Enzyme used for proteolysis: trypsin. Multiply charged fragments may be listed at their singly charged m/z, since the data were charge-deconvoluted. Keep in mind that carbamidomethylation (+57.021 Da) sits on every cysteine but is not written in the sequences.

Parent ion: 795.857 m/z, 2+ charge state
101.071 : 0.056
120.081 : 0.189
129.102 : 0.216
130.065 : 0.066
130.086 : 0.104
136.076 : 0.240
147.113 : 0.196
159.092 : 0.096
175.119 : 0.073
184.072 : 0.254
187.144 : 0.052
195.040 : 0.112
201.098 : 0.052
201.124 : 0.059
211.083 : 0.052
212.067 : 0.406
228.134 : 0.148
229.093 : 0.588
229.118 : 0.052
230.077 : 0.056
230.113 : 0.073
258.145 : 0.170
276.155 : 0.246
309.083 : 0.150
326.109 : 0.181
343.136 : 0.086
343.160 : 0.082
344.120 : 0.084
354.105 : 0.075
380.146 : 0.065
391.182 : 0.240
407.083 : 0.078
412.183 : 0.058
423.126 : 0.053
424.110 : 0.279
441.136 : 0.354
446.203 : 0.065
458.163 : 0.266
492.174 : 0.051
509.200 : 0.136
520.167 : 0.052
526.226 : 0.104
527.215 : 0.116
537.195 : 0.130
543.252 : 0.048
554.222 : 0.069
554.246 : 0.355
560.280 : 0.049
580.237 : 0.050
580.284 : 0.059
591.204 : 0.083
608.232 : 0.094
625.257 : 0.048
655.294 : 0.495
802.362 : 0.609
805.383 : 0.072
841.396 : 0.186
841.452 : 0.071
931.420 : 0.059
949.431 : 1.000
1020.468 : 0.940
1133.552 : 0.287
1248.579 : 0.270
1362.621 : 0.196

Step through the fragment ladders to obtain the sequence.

The precursor at m/z 795.857 with charge 2+ has a neutral mass of 1589.699 Da.

Reading from the C-terminal end, the y series starts at water plus a proton (19.018):
y1 147.113: +128.095 = K
y2 276.155: +129.042 = E
y3 391.182: +115.027 = D
y4 554.246: +163.064 = Y
y5 655.294: +101.048 = T
y6 802.362: +147.068 = F
y7 949.431: +147.069 = F
y8 1020.468: +71.037 = A
y9 1133.552: +113.084 = L/I
y10 1248.579: +115.027 = D
y11 1362.621: +114.042 = N
Step from the last y ion to MH+: 228.09 = a gap that may be M + P, or N + N (this step gives no order)

b ladder, read from the N-terminal end, beginning with a proton (1.007):
b2 229.093: +228.086 = a gap that may be M + P, or N + N (this step gives no order)
b3 343.136: +114.043 = N
b4 458.163: +115.027 = D

The steps fix [228.086]NDLAFFTYDEK, where a mass stands for residues that they leave open. L = Leu or Ile.

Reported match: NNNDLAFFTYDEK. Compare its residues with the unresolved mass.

- NN: calculated 228.086, observed 228.086
Whole peptide: calculated 1589.700 Da, measured 1589.699.

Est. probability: 99%
Fragment assignments: 147.113 [y1]; 276.155 [y2]; 391.182 [y3]; 554.246 [y4]; 655.294 [y5]; 802.362 [y6]; 949.431 [y7]; 1020.468 [y8]; 1133.552 [y9]; 1248.579 [y10]; 1362.621 [y11]; 229.093 [b2]; 343.136 [b3]; 458.163 [b4]; 129.102 [y1-18]; 130.086 [y1-17]; 258.145 [y2-18]; 931.420 [y7-18]; 211.083 [b2-18]; 212.067 [b2-17]; 326.109 [b3-17]; 441.136 [b4-17]; 554.222 [b5-17]; 625.257 [b6-17]; 201.098 [a2]; 201.124 [int DL-28]; 229.118 [int DL]; 230.077 [int ND]; 343.160 [int NDL]; 344.120 [int NND]; 380.146 [int TYD]; 527.215 [int FTYD]; 120.081 [immonium F]; 136.076 [immonium Y]